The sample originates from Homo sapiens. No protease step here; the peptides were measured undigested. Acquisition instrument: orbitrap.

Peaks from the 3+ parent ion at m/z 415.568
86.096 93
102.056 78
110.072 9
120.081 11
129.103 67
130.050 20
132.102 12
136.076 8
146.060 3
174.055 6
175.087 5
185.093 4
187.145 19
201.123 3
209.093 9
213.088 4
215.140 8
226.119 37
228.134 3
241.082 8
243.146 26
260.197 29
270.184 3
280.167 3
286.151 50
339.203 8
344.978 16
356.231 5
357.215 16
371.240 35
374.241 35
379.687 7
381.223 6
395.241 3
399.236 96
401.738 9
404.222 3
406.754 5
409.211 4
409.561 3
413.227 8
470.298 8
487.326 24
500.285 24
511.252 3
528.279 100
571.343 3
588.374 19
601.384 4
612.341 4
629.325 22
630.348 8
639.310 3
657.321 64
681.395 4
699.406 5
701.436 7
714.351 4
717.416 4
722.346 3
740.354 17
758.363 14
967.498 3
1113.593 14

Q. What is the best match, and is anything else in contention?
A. RELEETLNKI - 99%

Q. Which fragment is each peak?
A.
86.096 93 imm L/I
102.056 78 imm E
110.072 9 unknown
120.081 11 unknown
129.103 67 unknown
130.050 20 unknown
132.102 12 y1
136.076 8 unknown
146.060 3 unknown
174.055 6 unknown
175.087 5 unknown
185.093 4 unknown
187.145 19 TL-CO internal
201.123 3 unknown
209.093 9 unknown
213.088 4 unknown
215.140 8 TL internal
226.119 37 unknown
228.134 3 LN internal
241.082 8 unknown
243.146 26 NK internal
260.197 29 y2
270.184 3 unknown
280.167 3 unknown
286.151 50 b2
339.203 8 unknown
344.978 16 unknown
356.231 5 y3-H2O
357.215 16 y3-NH3
371.240 35 a3
374.241 35 y3
379.687 7 b6++
381.223 6 b3-H2O
395.241 3 unknown
399.236 96 b3
401.738 9 unknown
404.222 3 unknown
406.754 5 unknown
409.211 4 unknown
409.561 3 precursor-H2O+++
413.227 8 unknown
470.298 8 y4-NH3
487.326 24 y4
500.285 24 a4
511.252 3 b4-NH3
528.279 100 b4
571.343 3 y5-NH3
588.374 19 y5
601.384 4 unknown
612.341 4 unknown
629.325 22 a5
630.348 8 unknown
639.310 3 b5-H2O
657.321 64 b5
681.395 4 unknown
699.406 5 y6-H2O
701.436 7 unknown
714.351 4 unknown
717.416 4 y6
722.346 3 unknown
740.354 17 b6-H2O
758.363 14 b6
967.498 3 unknown
1113.593 14 b9

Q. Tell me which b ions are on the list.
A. b2, b3, b4, b5, b6 and b9.

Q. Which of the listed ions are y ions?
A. y1, y2, y3, y4, y5 and y6.

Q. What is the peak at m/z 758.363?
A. At m/z 758.363 the ion is b6, which denotes the first 6 residues (RELEET), charge 1+.